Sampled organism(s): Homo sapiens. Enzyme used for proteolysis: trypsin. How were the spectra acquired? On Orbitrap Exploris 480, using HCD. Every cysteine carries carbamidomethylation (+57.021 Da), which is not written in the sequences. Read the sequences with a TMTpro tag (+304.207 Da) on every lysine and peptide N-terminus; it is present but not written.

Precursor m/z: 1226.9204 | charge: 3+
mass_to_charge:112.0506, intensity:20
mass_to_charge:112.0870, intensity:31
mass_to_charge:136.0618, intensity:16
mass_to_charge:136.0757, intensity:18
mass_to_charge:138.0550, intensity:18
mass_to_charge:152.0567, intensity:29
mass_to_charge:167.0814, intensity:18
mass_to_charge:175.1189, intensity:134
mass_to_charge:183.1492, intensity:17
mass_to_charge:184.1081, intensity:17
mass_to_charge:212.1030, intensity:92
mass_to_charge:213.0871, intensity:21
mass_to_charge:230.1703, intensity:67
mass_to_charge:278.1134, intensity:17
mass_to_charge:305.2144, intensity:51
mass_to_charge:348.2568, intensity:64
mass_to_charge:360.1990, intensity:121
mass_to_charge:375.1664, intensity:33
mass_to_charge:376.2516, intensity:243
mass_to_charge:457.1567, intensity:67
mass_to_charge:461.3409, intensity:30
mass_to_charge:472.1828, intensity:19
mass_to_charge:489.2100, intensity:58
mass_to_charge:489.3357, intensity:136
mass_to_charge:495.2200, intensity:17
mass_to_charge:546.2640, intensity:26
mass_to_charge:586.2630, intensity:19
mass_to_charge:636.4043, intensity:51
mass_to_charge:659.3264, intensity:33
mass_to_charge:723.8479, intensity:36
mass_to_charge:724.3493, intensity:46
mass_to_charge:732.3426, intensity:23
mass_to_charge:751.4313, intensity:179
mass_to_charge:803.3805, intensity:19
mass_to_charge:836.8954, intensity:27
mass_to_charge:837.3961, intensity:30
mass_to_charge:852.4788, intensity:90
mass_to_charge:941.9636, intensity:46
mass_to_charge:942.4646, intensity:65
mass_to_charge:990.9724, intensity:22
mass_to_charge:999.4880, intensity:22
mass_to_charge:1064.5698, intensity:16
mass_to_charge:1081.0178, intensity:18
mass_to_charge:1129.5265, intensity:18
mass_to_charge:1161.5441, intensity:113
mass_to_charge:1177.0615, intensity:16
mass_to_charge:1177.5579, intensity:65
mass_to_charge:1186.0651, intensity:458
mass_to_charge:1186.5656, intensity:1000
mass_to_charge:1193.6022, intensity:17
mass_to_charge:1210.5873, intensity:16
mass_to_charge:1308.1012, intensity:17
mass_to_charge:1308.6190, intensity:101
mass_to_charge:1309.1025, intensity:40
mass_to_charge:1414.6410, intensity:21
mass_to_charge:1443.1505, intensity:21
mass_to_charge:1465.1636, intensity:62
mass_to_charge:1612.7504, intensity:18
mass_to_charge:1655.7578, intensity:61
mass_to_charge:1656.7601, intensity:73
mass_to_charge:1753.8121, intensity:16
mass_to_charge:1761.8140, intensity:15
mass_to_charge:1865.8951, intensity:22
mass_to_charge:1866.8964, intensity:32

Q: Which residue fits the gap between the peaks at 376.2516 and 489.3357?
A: The gap equals 113.0841 and corresponds to leucine or isoleucine (L/I), which has a residue mass of 113.0841.

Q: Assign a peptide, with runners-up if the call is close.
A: AIFDTPDEDPNYNPLPEERPGGFAWGEGQR (confidence 0.99)

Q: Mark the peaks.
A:
imm. R-NH3: 112.0870
imm. Y: 136.0757
y1: 175.1189
internal PN-CO: 184.1081
internal PN: 212.1030
internal PD: 213.0871
internal NY: 278.1134
tag ion: 305.2144
a1: 348.2568
y3: 360.1990
internal PNY: 375.1664
b1: 376.2516
internal PDED: 457.1567
a2: 461.3409
internal PNYN: 489.2100
b2: 489.3357
y5: 546.2640
internal PNYNP: 586.2630
b3: 636.4043
y12²⁺: 659.3264
y13²⁺: 723.8479
y13²⁺ 13C: 724.3493
y6: 732.3426
b4: 751.4313
y7: 803.3805
y15²⁺: 836.8954
y15²⁺ 13C: 837.3961
b5: 852.4788
y17²⁺: 941.9636
y17²⁺ 13C: 942.4646
y11: 1161.5441
y21-H2O²⁺: 1177.0615
y21-NH3²⁺: 1177.5579
y21²⁺: 1186.0651
y21²⁺ 13C: 1186.5656
b8: 1193.6022
y23²⁺: 1308.1012
b9: 1308.6190
y15-NH3: 1655.7578
y15-NH3 13C: 1656.7601
y17-NH3: 1865.8951
y17-NH3 13C: 1866.8964

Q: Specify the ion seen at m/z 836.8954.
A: That's y15²⁺ at m/z 836.8954, in other words the last 15 residues (PEERPGGFAWGEGQR), charge 2+.

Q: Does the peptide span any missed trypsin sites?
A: No missed sites.

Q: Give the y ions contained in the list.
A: y1, y3, y5, y6, y7, y11, y12, y13, y15, y17, y21 and y23.